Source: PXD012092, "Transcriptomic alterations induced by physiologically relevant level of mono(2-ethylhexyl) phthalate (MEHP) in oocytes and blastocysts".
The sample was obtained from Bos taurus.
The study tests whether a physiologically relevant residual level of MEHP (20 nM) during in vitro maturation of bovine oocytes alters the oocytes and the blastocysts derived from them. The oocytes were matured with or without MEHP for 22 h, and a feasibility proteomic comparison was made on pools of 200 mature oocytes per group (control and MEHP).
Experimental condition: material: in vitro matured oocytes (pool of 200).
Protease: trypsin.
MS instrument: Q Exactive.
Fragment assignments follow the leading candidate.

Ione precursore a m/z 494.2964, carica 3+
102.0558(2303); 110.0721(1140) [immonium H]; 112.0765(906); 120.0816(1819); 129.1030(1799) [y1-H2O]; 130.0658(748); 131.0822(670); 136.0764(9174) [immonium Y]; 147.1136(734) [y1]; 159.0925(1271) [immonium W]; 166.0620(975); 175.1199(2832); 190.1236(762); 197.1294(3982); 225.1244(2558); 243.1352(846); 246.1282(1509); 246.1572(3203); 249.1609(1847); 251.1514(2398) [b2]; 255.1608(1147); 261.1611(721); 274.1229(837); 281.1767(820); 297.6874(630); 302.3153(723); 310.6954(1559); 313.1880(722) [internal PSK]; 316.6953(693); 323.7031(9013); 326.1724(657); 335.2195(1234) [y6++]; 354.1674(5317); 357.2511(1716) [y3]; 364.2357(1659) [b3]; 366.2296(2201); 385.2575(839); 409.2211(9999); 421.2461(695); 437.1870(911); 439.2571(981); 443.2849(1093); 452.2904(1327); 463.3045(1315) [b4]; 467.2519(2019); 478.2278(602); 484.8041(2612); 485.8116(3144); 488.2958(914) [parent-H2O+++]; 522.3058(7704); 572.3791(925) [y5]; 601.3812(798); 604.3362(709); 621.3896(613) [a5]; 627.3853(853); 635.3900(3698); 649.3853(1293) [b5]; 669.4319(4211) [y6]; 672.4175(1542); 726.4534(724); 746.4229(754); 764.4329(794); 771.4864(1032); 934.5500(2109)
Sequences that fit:
- IHLVWYPSKPLK: almost certain, 99%
PTMs: none
Theoretical neutral mass: 1479.8602 Da
Precursor error: +4.8 ppm
Protein's organism: Bos taurus